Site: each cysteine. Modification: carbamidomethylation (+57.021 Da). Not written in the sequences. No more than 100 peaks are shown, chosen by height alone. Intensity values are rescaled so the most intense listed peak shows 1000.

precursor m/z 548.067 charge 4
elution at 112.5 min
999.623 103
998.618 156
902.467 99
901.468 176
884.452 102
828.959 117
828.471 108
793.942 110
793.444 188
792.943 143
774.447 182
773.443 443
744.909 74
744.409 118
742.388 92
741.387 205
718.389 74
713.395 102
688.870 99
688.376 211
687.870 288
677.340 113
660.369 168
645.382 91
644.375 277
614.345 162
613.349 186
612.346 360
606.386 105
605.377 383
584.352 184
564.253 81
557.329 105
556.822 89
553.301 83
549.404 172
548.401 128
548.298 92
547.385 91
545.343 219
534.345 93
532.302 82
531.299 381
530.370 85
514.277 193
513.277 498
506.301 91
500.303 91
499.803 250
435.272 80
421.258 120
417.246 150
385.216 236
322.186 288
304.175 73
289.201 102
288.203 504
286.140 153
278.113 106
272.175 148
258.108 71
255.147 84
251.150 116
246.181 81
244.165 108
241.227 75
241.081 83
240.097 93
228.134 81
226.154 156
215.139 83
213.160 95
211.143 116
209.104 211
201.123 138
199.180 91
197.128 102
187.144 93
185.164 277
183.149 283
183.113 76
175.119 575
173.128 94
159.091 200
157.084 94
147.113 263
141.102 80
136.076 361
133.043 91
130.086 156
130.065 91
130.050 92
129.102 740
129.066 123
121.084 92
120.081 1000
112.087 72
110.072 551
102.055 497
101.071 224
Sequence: VLAHLAPLFDNPKLDKELR, confident
Modified residues: none
Monoisotopic mass: 2188.2368 Da
From protein: Integrator complex subunit 3 (INTS3, Q68E01)
Protein positions: 469-487
Protein's organism: Homo sapiens
Explained peaks: 102.06 = immonium E, 110.07 = immonium H, 112.09 = immonium R-NH3, 120.08 = immonium F, 121.08 = immonium F isotope, 175.12 = y1, 185.16 = a2, 213.16 = b2, 288.20 = y2, 322.19 = int LAH, 417.25 = y3, 421.26 = b4, 435.27 = int LAHL, 499.80 = y8++, 500.30 = y8++ isotope, 534.35 = b5, 545.34 = y4, 556.82 = y9++, 605.38 = b6, 606.39 = b6 isotope, 660.37 = y5, 687.87 = y11++, 688.38 = y11++ isotope, 744.41 = y12++, 744.91 = y12++ isotope, 773.44 = y6, 774.45 = y6 isotope, 792.94 = y13++, 793.44 = y13++ isotope, 793.94 = y13++ 2nd isotope, 828.47 = y14++, 998.62 = y8, 999.62 = y8 isotope
Probably co-isolated: RLDQVEQELNELR (3+), giving 385.22 = b3, 513.28 = b4, 612.35 = b5, 644.38 = y5, 741.39 = b6

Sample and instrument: Source organism: Homo sapiens. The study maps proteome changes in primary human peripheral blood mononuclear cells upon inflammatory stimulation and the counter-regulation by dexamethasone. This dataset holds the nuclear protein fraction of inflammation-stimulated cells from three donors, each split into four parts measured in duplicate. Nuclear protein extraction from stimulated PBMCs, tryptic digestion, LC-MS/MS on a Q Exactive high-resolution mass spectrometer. Conditions of this sample: material: peripheral blood mononuclear cells; treatment: inflammatory stimulation; extract: nuclear proteins; method: Q Exactive LC-MS/MS. enzyme=trypsin. For these spectra the fragmentation method was HCD.